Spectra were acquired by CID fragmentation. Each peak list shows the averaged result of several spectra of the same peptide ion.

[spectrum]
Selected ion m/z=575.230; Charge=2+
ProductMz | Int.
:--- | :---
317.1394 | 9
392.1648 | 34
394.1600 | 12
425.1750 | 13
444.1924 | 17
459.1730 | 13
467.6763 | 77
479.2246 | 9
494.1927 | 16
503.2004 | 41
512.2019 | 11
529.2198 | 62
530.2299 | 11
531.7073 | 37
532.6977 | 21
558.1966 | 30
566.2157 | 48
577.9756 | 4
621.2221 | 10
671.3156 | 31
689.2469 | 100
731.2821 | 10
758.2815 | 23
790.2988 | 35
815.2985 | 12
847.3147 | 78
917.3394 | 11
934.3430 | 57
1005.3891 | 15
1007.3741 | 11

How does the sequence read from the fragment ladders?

From precursor m/z 575.230 and charge 2+, the neutral mass comes to 1148.445 Da.

y ladder, read from the C-terminal end, beginning with water plus a proton (19.018):
y ion 392.1648: +373.1470 = unidentified residues
y ion 529.2198: +137.0550 = H
y ion 689.2469: +160.0271 = a mass that would fit C + G
y ion 790.2988: +101.0519 = T
y ion 847.3147: +57.0159 = G
y ion 934.3430: +87.0283 = S
y ion 1005.3891: +71.0461 = A
Gap from the last y ion to MH+: 144.06 = a mass that would fit G + S

b ladder, starting at 1.007 for a proton, read from the N-terminus:
b ion 621.2221: +620.2148 = unidentified residues
b ion 758.2815: +137.0594 = H
b ion 815.2985: +57.0170 = G
Whole peptide (MH+, less water) minus the last b ion: 316.14 = unidentified residues

These singly charged ions give only part of the sequence: [144.06]ASGT[160.0271]HG[316.14].

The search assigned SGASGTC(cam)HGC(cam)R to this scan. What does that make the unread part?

SG accounts for the 144.06 gap (calc. 144.053).
C(cam) accounts for the 160.0271 gap (calc. 160.031).
C(cam)R accounts for the 316.14 gap (calc. 316.132).
Peptide mass: 1148.445 Da (calculated).

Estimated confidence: very high
Annotation: 392.1648 y3, 529.2198 y4, 689.2469 y5, 790.2988 y6, 847.3147 y7, 934.3430 y8, 467.6763 y8 2+, 1005.3891 y9, 503.2004 y9 2+, 531.7073 y10 2+, 621.2221 b7, 758.2815 b8, 815.2985 b9, 317.1394 y2-H2O, 512.2019 y4-NH3, 917.3394 y8-NH3, 459.1730 y8-NH3 2+, 494.1927 y9-H2O 2+, 566.2157 precursor-H2O 2+, 530.2299 y4 isotope